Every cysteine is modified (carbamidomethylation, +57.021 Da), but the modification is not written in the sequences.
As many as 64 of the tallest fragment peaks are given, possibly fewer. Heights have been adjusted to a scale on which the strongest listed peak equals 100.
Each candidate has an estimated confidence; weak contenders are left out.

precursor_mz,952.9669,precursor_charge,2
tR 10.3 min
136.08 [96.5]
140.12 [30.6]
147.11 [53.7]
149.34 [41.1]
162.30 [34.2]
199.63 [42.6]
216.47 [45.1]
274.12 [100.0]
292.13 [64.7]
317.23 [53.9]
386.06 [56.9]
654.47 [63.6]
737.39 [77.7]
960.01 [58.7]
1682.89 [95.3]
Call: GSFYLDDKEISFENLK
Confidence: low
Also possible: none
Measured neutral mass: 1903.919 Da
Fragment matches: y1 (147.11), y6 (737.39), b3 (292.13), b3-H2O (274.12), imm(Y) (136.08)

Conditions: The sample: organism: Helicobacter pylori. The proteins underwent trypsin digestion.